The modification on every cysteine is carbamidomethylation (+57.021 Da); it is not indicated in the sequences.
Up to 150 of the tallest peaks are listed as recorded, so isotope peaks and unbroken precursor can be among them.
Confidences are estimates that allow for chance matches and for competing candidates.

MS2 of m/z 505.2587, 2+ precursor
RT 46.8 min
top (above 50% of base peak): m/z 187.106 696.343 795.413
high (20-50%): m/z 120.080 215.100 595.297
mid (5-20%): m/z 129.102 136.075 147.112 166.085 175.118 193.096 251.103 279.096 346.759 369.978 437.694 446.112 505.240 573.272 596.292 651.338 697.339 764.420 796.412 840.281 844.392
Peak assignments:
* 187.106 = a2
* 696.343 = y5
* 795.413 = y6
* 215.100 = b2
* 120.080 = imm(F)
* 595.297 = y4
* 796.412 = y6+i
* 175.118 = y1
Assignment: DVVTSFWR, 95%
Calculated mass: 1008.5029 Da
Precursor mass error: -0.0 ppm
Intensity explained: 66%
Backbone bonds with an ion: 4 of 7
Taxon: Caenorhabditis elegans

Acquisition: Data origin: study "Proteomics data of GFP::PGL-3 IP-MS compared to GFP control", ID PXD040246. Organism(s): Caenorhabditis elegans. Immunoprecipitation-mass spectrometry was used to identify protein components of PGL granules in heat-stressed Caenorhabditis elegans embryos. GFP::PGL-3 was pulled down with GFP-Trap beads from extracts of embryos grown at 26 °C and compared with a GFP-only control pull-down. Experimental condition: material: embryos; treatment: heat stress (26 °C); extract: GFP-Trap immunoprecipitation. The digest was prepared with trypsin. Peptides were fragmented with HCD and the spectra were recorded on Orbitrap Exploris 480.